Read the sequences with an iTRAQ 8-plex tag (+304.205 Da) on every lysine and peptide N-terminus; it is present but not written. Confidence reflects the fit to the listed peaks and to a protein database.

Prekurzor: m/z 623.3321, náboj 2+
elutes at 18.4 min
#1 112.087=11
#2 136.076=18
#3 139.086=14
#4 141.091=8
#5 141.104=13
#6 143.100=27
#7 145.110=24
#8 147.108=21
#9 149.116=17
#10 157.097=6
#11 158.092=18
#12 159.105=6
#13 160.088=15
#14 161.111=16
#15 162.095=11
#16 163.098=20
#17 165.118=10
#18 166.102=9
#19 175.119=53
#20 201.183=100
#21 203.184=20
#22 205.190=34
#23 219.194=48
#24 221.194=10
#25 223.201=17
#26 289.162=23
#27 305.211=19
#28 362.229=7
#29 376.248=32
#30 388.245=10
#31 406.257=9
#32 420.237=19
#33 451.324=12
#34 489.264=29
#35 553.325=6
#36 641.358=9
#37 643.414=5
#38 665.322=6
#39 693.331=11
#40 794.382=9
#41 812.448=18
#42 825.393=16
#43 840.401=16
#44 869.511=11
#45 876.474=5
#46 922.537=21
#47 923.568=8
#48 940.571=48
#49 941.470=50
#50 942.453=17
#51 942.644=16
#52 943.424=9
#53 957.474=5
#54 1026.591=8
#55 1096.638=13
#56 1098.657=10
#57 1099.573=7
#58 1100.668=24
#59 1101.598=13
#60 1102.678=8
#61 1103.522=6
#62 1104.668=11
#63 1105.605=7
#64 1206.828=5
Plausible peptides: {"TFFQEGGR": 0.90}
Mods: only the fixed ones; Formula: C49[13C]7H84N15[15N]O16; Calculated mass: 1244.6456 Da; From protein: Vesicular inhibitory amino acid transporter (A0A3Q1GJ50)
Assigned peaks: 175.119 = y1 | 289.162 = y3 | 693.331 = y6 | 840.401 = y7 | 406.257 = b1 | 553.325 = b2 | 158.092 = y1-NH3 | 112.087 = imm. R-NH3 | 305.211 = cleaved tag

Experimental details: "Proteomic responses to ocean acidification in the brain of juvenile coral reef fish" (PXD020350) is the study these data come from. Sample origin: Acanthochromis polyacanthus. Conditions of this sample: material: whole brain; time: juvenile, 5 weeks old; extract: protein, tryptic peptides, SCX fractionated; mixed channels: control and elevated CO2 (short-term, long-term, inter-generational) for sensitive and tolerant parental phenotypes. Enzymatic digestion was performed using trypsin. Instrument of acquisition: Q Exactive HF.